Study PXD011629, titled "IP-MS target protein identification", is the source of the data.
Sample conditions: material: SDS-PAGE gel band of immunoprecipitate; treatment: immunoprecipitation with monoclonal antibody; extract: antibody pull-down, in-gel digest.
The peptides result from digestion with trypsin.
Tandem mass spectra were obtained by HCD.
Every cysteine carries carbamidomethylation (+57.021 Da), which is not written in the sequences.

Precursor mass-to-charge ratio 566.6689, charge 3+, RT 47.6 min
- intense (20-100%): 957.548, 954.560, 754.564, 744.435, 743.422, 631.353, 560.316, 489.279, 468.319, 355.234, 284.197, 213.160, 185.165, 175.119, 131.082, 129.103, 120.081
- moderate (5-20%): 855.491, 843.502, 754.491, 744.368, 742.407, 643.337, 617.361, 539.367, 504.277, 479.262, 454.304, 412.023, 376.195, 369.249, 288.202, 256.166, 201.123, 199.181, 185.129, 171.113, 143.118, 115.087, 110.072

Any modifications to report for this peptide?
No, there is none to report.

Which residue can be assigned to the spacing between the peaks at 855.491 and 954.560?
Here the gap is 99.069, a match for valine (V) with its residue mass of 99.068.

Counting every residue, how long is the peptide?
Length: 16 residues.

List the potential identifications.
LVVATEKNVIAALNSR (confident)

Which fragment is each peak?
| m/z | ion |
|---|---|
| 175.119 | y1 |
| 376.195 | y3 |
| 489.279 | y4 |
| 560.316 | y5 |
| 631.353 | y6 |
| 744.435 | y7 |
| 843.502 | y8 |
| 957.548 | y9 |
| 743.422 | y14(2+) |
| 213.160 | b2 |
| 855.491 | b8 |
| 954.560 | b9 |
| 185.165 | a2 |
| 143.118 | internal VA-28 |
| 171.113 | internal VA |
| 185.129 | internal IA |
| 256.166 | internal IAA |
| 284.197 | internal VIA |
| 355.234 | internal VIAA |
| 369.249 | internal IAAL |

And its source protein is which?
ER membrane protein complex subunit 1 (EMC1, Q8N766, Homo sapiens), residues 54 to 69.